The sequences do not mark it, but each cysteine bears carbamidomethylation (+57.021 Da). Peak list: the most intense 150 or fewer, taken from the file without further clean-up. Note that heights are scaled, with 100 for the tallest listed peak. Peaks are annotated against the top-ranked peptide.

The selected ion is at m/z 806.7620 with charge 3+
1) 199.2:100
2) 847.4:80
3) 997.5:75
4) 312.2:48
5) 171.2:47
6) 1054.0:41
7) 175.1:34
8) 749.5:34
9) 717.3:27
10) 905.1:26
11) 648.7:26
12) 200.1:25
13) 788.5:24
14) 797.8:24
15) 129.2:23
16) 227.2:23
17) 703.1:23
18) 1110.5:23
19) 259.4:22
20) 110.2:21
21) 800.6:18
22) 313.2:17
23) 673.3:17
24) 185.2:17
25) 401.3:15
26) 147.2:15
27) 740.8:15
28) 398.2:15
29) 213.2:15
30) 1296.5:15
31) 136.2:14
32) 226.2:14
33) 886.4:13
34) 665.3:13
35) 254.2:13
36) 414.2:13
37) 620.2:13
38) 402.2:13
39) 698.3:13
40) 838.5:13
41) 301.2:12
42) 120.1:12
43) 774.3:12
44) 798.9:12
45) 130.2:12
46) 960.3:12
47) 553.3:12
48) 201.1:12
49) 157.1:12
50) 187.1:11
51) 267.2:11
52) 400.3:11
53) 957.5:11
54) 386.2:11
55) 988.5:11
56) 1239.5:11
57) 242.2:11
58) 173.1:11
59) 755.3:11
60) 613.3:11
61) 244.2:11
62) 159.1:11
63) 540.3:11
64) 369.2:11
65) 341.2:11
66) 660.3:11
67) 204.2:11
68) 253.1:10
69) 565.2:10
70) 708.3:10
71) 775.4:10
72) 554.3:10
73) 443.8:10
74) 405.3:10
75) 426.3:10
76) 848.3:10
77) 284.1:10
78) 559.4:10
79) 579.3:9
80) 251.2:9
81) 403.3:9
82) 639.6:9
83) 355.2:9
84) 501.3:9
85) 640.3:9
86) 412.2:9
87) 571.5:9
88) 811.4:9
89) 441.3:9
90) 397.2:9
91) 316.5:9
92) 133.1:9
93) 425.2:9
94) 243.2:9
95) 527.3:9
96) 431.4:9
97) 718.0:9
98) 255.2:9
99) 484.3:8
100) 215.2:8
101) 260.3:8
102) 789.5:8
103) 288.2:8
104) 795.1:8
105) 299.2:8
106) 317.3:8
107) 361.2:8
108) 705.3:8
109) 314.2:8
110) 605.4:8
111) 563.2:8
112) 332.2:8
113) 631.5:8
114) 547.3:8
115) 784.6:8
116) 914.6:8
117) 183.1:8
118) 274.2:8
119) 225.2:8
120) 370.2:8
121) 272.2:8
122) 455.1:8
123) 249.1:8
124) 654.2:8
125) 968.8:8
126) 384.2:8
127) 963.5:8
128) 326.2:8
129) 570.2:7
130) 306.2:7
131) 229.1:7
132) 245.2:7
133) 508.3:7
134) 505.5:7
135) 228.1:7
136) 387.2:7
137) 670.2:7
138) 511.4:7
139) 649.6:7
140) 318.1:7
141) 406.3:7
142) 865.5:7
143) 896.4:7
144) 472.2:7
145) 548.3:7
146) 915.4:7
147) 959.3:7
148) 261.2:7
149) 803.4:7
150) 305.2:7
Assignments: b2 = 199.2 | y16²⁺ = 847.4 | y19²⁺ = 997.5 | b3 = 312.2 | a2 = 171.2 | y20²⁺ = 1054.0 | y1 = 175.1 | y7 = 749.5 | y14²⁺ = 717.3 | y17²⁺ = 905.1 | y21²⁺ = 1110.5 | immonium H = 110.2 | immonium Y = 136.2 | y8 = 886.4 | immonium F = 120.1 | y9 = 957.5 | a3 = 284.1 | y5 = 579.3 | b4 = 425.2 | y3 = 361.2 | y2 = 274.2 | y4 = 508.3
Peptide call: VVILGQDPYHGPGQAHGLAFSVR
Probability correct: 0.99
PTMs: none | Elemental formula: C110H168N32O30 | Calculated mass: 2417.2604 Da | Error: +1.6 ppm | Explained intensity: 32% | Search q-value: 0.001 | Observed mass: 2417.264 Da | Order not shown by the fragments: G5-Q6, P8-Y9, H10-Q14, G17-L18

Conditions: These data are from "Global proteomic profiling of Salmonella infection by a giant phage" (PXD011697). The sample analysed here came from Salmonella phage SPN3US. Proteins were proteolysed with trypsin. Instrument = Orbitrap Fusion Lumos. Fragment tolerance: 0.5 m/z.